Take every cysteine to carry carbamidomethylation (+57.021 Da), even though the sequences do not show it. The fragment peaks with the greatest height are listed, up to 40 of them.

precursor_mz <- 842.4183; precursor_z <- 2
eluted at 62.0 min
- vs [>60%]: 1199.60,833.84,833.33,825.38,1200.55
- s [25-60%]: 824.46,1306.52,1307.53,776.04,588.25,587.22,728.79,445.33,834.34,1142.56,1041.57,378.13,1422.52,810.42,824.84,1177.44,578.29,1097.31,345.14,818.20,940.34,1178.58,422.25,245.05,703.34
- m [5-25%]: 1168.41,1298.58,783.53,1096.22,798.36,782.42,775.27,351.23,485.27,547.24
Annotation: 351.23: y3 +FGK; 422.25: y4 +A; 578.29: y6 +GV; 782.42: y8 +GM[Oxidation]; 940.34: y10 +TG; 1041.57: y11 +T; 1142.56: y12 +T; 1199.60: y13 +G; 1298.58: y14 +V; 728.79: y16^2+ +TG; 485.27: b5; 833.84: precursor-H2O^2+; 1200.55: y13 M+1
Peptide call: LNTGVGTTTGGM[Oxidation]GVAFGK
ID confidence: 99%
Mass error: -4.6 ppm
Bonds covered: 10 of 17
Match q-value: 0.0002
Taxon: Prymnesium parvum
Measured neutral mass: 1682.822 Da

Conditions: Source species: Prymnesium parvum. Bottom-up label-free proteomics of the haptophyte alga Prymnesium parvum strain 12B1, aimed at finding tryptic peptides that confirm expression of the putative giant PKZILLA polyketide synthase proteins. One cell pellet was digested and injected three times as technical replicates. Experimental condition: strain: 12B1; material: lyophilized cell pellet; extract: tryptic peptides (urea/SDS lysate). The protease here was trypsin. The instrument in this experiment was Orbitrap Fusion; ions were fragmented by CID. The fragment scans are low resolution (about ±0.5 m/z).